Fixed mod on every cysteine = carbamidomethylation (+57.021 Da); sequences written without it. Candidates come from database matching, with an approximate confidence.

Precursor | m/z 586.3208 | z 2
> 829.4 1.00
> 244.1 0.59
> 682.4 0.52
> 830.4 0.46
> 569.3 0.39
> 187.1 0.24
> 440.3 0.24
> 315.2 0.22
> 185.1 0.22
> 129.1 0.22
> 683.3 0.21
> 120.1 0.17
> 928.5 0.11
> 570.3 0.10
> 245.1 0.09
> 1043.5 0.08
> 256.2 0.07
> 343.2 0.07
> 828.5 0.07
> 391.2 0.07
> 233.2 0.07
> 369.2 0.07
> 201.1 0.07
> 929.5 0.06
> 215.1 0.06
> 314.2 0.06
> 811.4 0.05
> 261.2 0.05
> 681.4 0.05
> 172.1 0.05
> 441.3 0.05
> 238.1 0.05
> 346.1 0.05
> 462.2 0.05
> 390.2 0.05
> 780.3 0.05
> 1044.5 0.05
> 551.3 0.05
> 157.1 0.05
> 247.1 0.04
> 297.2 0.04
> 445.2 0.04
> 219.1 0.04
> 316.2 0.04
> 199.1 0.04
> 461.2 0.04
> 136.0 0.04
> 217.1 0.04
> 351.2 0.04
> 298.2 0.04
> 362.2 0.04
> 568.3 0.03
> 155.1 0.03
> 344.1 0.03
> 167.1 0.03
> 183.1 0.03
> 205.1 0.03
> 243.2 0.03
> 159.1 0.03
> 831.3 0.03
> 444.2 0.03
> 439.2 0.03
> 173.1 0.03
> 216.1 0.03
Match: GADVFLEALAR(+10)
Conf.: 0.99
Modified residues: a heavy SILAC label on R11
Chemical formula: C46[13C]6H84N10[15N]4O16
Bond coverage: 9 of 10
Protein match: Glycogen [starch] synthase, muscle (GYS1, P13807)
Location: 338-348
Taxon: Homo sapiens
Marked peaks:
m/z 185.1: y1 +R(+10)
m/z 256.2: y2 +A
m/z 369.2: y3 +L
m/z 440.3: y4 +A
m/z 569.3: y5 +E
m/z 682.4: y6 +L
m/z 829.4: y7 +F
m/z 928.5: y8 +V
m/z 1043.5: y9 +D
m/z 129.1: b2 +GA
m/z 244.1: b3 +D
m/z 343.2: b4 +V
m/z 167.1: y1-H2O
m/z 238.1: y2-H2O
m/z 351.2: y3-H2O
m/z 551.3: y5-H2O
m/z 811.4: y7-H2O
m/z 315.2: a4
m/z 462.2: a5
m/z 120.1: imm F
m/z 441.3: y4 isotope
m/z 570.3: y5 isotope
m/z 683.3: y6 isotope
m/z 830.4: y7 isotope
m/z 929.5: y8 isotope
m/z 1044.5: y9 isotope

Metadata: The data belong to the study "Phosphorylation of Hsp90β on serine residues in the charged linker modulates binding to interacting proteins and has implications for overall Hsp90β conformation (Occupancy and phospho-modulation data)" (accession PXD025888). This sample is of Homo sapiens origin. The instrument used was Orbitrap Fusion. Fragment m/z values are accurate only to about 0.5.